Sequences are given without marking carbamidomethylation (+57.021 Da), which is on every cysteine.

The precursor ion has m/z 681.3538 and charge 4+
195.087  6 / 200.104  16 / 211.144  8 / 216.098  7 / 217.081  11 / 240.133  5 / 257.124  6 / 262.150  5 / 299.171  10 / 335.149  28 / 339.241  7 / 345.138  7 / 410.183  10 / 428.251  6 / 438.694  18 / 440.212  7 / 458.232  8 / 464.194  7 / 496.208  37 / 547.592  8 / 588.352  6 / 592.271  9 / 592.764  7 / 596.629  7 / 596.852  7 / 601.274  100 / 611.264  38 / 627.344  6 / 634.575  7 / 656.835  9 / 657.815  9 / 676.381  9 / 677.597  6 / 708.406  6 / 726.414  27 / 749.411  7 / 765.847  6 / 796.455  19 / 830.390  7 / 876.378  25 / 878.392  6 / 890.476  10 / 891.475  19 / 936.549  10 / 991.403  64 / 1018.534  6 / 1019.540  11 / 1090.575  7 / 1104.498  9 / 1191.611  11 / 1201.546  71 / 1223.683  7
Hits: {"VAQGEKLPLKQSEIPLN[+0.9840]GHAFECR": 0.99}
Theoretical neutral mass: 2721.3908 Da | Precursor mass error: -1.7 ppm | Cleavages seen: 13 of 23 | Residues whose order the peaks leave open: V1-Q3, G4-L7, P8-L9, K10-Q11, S12-E13, H19-A20, C23-R24
Labelled peaks:
195.087	int GH
200.104	int AQ
211.144	int LP
216.098	int QS
217.081	int SE
257.124	int AQG
299.171	b3
335.149	y2
339.241	int KLP
345.138	int QSE
410.183	y6^2+
428.251	int GEKL
438.694	y7^2+
464.194	y3
496.208	y8^2+
588.352	b11-NH3^2+
592.271	y10-H2O^2+
592.764	y10-NH3^2+
596.852	b11^2+
601.274	y10^2+
611.264	y4
657.815	y11^2+
708.406	b7-H2O
726.414	b7
765.847	y13^2+
876.378	y7
936.549	b9
991.403	y8
1104.498	y9
1201.546	y10

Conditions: organism=Caenorhabditis elegans. Experimental condition: material: whole animals, neuronal proteins labelled by TurboID; genotype: pan-neuronal pkc-1(A160E) gain of function; pan-neuronal TurboID; time: young adult; extract: streptavidin-enriched proteins, total peptides. Proteins were proteolysed with trypsin. Run on Q Exactive HF, fragmented with HCD.